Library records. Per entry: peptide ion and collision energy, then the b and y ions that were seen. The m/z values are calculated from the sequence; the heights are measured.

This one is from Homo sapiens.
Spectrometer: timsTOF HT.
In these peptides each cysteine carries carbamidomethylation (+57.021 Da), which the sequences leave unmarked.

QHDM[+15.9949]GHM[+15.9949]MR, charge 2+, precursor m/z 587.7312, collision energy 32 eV
266.125	999	b2
590.254	586	y4
647.275	693	y5
794.311	799	y6
909.338	413	y7

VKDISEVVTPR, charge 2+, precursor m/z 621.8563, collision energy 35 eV
228.171	759	b2
272.172	437	y2
343.198	624	b3
373.219	687	y3
456.282	364	b4
472.288	656	y4
571.356	989	y5
672.356	458	b6
700.399	666	y6
771.425	583	b7
787.431	999	y7
900.515	552	y8
971.541	343	b9
1015.542	905	y9
1143.637	416	y10

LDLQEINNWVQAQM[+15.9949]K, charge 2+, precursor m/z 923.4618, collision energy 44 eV
294.148	816	y2
422.207	612	y3
470.261	530	b4
493.244	479	y4
599.304	265	b5
621.302	336	y5
712.388	652	b6
720.371	285	y6
826.430	622	b7
906.450	591	y7
940.473	336	b8
1134.536	999	y9

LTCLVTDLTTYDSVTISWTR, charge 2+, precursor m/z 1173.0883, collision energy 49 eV
375.170	999	b3
462.246	534	y3
488.254	243	b4
549.278	895	y4
587.322	451	b5
662.362	222	y5
688.370	229	b6
763.410	520	y6
803.397	430	b7
862.478	333	y7
916.481	402	b8
949.510	215	y8
1017.529	298	b9
1064.537	992	y9
1118.576	270	b10
1227.600	312	y10
1281.640	472	b11
1328.648	333	y11
1429.696	215	y12
1542.780	215	y13
1582.767	243	b14

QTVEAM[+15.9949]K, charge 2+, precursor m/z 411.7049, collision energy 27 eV
294.148	999	y2
329.182	376	b3
365.185	594	y3
458.225	230	b4
494.228	656	y4
593.296	376	y5
676.297	360	b6
694.344	368	y6

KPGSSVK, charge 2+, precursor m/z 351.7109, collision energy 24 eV
246.181	75	y2
333.213	66	y3
370.208	77	b4
420.245	73	y4
457.241	114	b5
477.267	274	y5
556.309	135	b6
574.320	999	y6

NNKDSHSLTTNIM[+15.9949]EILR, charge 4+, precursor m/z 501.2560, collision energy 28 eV
392.173	563	b7²⁺
401.287	999	y3
448.715	389	b8²⁺
452.750	706	y7²⁺
530.330	682	y4
549.762	626	b10²⁺
559.247	539	b5
606.784	658	b11²⁺
663.326	516	b12²⁺
677.365	293	y5
696.306	270	b6

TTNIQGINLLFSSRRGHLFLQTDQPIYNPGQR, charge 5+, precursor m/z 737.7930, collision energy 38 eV
317.146	547	b3
430.230	862	b4
457.252	747	y4
472.751	768	y8²⁺
558.288	568	b5
571.295	389	y5
615.310	442	b6
728.394	505	b7
734.358	925	y6
765.389	725	y13²⁺
847.442	999	y7
851.473	946	b15²⁺
944.495	704	y8
1070.556	526	y18²⁺
1078.590	694	b19²⁺
1148.607	631	y19²⁺
1199.161	862	b21²⁺
1307.198	526	b23²⁺

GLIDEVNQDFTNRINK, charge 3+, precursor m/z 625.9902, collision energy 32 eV
261.156	13	y2
284.197	41	b3
322.696	49	y5²⁺
373.219	33	y6²⁺
374.240	40	y3
399.224	41	b4
446.754	84	y7²⁺
504.267	45	y8²⁺
528.266	49	b5
530.341	27	y4
568.296	38	y9²⁺
625.318	157	y10²⁺
627.335	27	b6
644.384	143	y5
674.852	238	y11²⁺
739.373	171	y12²⁺
741.378	39	b7
745.432	91	y6
751.865	25	b13²⁺
796.887	999	y13²⁺
853.429	603	y14²⁺
869.436	23	b8
892.500	184	y7
909.971	24	y15²⁺
984.463	41	b9
1007.527	106	y8
1131.532	21	b10
1135.585	60	y9
1232.579	31	b11
1249.628	85	y10
1348.697	16	y11
1592.766	41	y13

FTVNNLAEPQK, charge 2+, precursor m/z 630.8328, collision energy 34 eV
249.123	999	b2
275.171	153	y2
348.192	213	b3
372.224	509	y3
462.235	689	b4
501.267	190	y4
572.304	504	y5
576.278	222	b5
685.388	268	y6
760.399	180	b7
799.431	532	y7
889.441	278	b8
913.474	745	y8
1012.542	319	y9
1113.590	236	y10

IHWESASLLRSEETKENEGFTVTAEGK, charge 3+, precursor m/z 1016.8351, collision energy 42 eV
333.177	999	y3
404.214	697	y4
437.230	616	b3
505.262	987	y5
566.272	964	b4
811.373	871	b7
820.394	372	y15²⁺
1005.998	813	b17²⁺
1006.482	593	y18²⁺
1063.024	743	y19²⁺
1070.519	976	b18²⁺
1163.082	593	y21²⁺
1172.564	430	b20²⁺

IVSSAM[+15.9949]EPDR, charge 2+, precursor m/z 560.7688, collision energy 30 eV
300.192	268	b3
387.199	205	y3
516.241	119	y4
663.277	175	y5
734.314	142	y6
821.346	169	y7
908.378	999	y8
1007.446	192	y9

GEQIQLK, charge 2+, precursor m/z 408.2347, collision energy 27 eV
388.255	793	y3
428.214	999	b4
501.340	500	y4
556.273	706	b5
629.398	695	y5